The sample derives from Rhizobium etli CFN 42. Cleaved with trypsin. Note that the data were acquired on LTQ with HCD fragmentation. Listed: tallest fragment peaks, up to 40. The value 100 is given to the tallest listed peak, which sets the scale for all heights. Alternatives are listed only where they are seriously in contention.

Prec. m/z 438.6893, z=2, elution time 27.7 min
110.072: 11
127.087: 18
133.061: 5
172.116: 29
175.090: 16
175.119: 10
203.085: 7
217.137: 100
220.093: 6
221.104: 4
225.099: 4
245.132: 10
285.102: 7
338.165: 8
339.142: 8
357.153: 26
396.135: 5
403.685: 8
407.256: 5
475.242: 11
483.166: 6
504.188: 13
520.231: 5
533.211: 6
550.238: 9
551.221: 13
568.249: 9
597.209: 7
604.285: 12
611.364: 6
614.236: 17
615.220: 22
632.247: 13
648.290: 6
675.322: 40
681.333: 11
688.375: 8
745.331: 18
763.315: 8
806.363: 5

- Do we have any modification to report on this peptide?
  Yes, specifically oxidation on M4.

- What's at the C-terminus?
  N (asparagine).

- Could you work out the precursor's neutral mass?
  Neutral mass = 2 × (m/z − 1.00728) = 875.364 Da.

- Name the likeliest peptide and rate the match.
  1. MLQM[+15.9949]HSN: 99%

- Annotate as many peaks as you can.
  133.06,y1 +N
220.09,y2 +S
357.15,y3 +H
504.19,y4 +M[+15.9949]
632.25,y5 +Q
745.33,y6 +L
245.13,b2 +ML
520.23,b4 +QM[+15.9949]
339.14,y3-H2O
568.25,y5-CH4SO
614.24,y5-H2O
615.22,y5-NH3
681.33,y6-CH4SO
217.14,a2
225.10,int HS
285.10,int M[+15.9949]H
110.07,immonium H

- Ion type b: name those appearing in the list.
  b2 and b4.

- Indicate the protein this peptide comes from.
  Elongation factor G (fusA, Q2K9L9), residues 360 to 366.

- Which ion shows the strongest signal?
  m/z 217.137 is assigned as a2, that is, the first 2 residues (ML), charge 1+, minus CO.